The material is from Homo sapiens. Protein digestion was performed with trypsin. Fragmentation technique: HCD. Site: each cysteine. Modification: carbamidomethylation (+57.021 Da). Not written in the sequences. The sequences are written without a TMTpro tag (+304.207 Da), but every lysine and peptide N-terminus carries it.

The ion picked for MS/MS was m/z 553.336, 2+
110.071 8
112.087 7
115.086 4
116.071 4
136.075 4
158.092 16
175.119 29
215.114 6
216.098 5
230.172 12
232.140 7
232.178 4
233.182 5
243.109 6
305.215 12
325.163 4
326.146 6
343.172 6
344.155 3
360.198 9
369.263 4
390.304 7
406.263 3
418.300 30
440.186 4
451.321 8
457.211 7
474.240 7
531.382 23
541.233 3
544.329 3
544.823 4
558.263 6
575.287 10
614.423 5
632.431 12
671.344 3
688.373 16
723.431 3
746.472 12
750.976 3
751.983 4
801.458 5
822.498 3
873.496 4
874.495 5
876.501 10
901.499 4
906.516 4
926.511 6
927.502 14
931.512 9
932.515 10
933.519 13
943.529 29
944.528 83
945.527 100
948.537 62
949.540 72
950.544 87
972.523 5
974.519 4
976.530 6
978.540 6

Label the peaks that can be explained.
175.12 = y1 | 232.14 = y2 | 360.20 = y3 | 474.24 = y4 | 575.29 = y5 | 688.37 = y6 | 418.30 = b1 | 531.38 = b2 | 632.43 = b3 | 746.47 = b4 | 158.09 = y1-17 | 215.11 = y2-17 | 343.17 = y3-17 | 457.21 = y4-17 | 558.26 = y5-17 | 671.34 = y6-17 | 614.42 = b3-18 | 390.30 = a1 | 544.33 = precursor-18^2 | 544.82 = precursor-17^2 | 326.15 = internal TNQ-18 | 344.16 = internal TNQ | 112.09 = imm(R-17) | 305.22 = intact tag

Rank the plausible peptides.
1) LITNQGR (99%)